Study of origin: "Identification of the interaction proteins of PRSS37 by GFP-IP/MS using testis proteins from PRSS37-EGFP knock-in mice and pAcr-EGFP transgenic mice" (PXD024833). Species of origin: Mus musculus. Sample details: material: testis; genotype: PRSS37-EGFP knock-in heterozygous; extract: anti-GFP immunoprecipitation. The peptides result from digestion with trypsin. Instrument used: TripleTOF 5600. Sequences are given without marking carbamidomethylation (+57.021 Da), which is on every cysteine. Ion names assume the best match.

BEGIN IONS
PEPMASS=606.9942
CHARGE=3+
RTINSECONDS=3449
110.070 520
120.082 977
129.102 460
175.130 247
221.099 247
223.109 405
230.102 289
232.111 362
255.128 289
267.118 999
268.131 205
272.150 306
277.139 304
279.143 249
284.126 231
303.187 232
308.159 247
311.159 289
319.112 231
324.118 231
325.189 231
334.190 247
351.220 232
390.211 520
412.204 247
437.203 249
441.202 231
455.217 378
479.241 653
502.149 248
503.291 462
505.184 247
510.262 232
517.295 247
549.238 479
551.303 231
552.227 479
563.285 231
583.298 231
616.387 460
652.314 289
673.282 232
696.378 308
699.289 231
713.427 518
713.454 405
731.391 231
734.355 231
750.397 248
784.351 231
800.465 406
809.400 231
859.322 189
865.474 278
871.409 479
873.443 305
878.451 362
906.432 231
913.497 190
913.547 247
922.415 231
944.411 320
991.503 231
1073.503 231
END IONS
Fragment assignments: 390.211 = y3 +TNR, 503.291 = y4 +I, 616.387 = y5 +I, 713.427 = y6 +P, 800.465 = y7 +S, 913.547 = y8 +L, 549.238 = b4, 906.432 = b7 +PLF, 510.262 = b8²⁺ +L, 878.451 = a7, 325.189 = int. NPL, 120.082 = immonium F
Top candidate: YDRNPLFLSPIITNR - near certain
Share of listed intensity explained: 25%
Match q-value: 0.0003
Precursor neutral mass: 1817.961 Da